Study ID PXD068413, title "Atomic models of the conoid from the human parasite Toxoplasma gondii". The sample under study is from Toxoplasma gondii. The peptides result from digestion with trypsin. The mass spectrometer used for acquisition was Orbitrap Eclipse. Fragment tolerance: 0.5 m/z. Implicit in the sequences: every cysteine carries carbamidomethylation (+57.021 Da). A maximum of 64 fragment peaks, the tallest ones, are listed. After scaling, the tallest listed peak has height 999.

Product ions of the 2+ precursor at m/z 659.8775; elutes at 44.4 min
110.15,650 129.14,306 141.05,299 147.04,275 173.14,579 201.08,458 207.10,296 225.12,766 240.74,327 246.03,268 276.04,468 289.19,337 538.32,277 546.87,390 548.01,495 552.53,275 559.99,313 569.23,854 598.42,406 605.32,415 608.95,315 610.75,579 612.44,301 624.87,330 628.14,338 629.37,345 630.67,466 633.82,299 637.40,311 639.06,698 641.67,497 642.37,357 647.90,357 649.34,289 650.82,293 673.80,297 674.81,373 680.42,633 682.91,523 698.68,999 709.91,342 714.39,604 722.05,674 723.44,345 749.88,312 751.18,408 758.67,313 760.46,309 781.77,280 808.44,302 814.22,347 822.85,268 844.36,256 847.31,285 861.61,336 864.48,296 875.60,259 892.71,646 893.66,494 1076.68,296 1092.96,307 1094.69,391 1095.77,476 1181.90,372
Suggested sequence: HSTTPLLPPLSR
Estimated probability: 99%
PTMs: none | Calculated monoisotopic mass: 1317.7405 Da | Cleavages seen: 6 of 11 | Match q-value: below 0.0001 | Source protein: Sin3-associated polypeptide SAP18 (SAP18, S8F3I3) | Residues: 353-364 | Order not fixed by the main ion series: P5-L6, P9-R12
Annotated peaks: b2-H2O at 207.10 | b2 at 225.12 | y10²⁺ at 548.01 | y5 at 569.23 | b6 at 637.40 | precursor-H2O²⁺ at 650.82 | b8 at 847.31 | y8-NH3 at 875.60 | y8 at 892.71 | y10-H2O at 1076.68 | y10 at 1094.69 | y11 at 1181.90